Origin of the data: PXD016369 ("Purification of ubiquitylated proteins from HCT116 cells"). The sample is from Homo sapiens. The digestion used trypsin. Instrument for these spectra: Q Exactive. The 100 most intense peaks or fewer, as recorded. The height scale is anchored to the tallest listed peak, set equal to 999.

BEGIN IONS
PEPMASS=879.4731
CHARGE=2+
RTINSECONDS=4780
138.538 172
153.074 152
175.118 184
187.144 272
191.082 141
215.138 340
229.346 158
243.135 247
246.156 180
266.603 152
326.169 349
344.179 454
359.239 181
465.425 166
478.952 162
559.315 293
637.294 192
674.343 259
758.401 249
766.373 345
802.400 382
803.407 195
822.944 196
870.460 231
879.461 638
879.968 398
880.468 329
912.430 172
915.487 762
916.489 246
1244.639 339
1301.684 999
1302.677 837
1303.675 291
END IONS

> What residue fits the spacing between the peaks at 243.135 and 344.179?
They sit 101.044 apart, and that matches threonine (T) (residue mass 101.048).

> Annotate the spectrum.
m/z 175.118: y1 +R
m/z 246.156: y2 +A
m/z 359.239: y3 +I
m/z 559.315: y5 +AE
m/z 674.343: y6 +D
m/z 802.400: y7 +Q
m/z 915.487: y8 +L
m/z 1244.639: y10 +SK[+114.0429]
m/z 1301.684: y11 +G
m/z 758.401: y13²⁺ +TI
m/z 243.135: b2 +EL
m/z 344.179: b3 +T
m/z 326.169: b3-H2O
m/z 215.138: a2
m/z 870.460: p-H2O²⁺
m/z 803.407: y7 iso1
m/z 916.489: y8 iso1
m/z 1302.677: y11 iso1
m/z 1303.675: y11 iso2

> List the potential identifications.
ELTIGSK[+114.0429]LQDAEIAR (0.99)

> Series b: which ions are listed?
b2 and b3.

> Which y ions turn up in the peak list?
y1, y2, y3, y5, y6, y7, y8, y10, y11 and y13.